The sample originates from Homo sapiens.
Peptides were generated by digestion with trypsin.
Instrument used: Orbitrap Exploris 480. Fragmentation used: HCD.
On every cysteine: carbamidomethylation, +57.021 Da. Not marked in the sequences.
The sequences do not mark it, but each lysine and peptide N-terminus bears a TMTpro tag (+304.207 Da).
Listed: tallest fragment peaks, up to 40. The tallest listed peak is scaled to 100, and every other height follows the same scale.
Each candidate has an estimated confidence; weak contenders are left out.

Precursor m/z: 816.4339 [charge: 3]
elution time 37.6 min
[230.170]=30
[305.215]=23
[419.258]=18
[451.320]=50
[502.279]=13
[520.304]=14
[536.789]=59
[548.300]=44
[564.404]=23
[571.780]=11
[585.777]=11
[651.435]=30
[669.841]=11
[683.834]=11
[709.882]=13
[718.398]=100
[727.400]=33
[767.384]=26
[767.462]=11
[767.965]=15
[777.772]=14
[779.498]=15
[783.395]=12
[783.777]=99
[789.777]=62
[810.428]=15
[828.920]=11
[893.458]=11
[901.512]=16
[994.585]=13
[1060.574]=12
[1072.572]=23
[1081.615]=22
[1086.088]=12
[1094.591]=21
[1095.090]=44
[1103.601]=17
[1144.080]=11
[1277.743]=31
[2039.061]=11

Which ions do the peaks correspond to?
451.320 -> y1 +K | 564.404 -> y2 +L | 651.435 -> y3 +S | 779.498 -> y4 +Q | 994.585 -> y6 +SQ | 1081.615 -> y7 +S | 1277.743 -> y9 +PV | 419.258 -> b1 +N | 548.300 -> b2 +E | 502.279 -> b6++ | 585.777 -> b7++ +S(+79.97) | 683.834 -> b9++ +PV | 901.512 -> y14-H3PO4++ | 1072.572 -> b7-H3PO4 | 536.789 -> b7-H3PO4++ | 893.458 -> b14-H3PO4++ | 520.304 -> a2 | 783.777 -> p-H3PO4+++ | 810.428 -> p-H2O+++ | 305.215 -> cleaved tag

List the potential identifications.
NEPTTRS(+79.97)PVSSQQSLK - firm, 98%

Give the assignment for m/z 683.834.
m/z 683.834 is assigned as b9++, that is, the first 9 residues (NEPTTRSPV), charge 2+.

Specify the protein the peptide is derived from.
GRIP and coiled-coil domain-containing protein 2 (GCC2, Q8IWJ2), residues 1477 to 1492.

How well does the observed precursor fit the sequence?
Computed m/z 816.4311, giving +3.5 ppm error.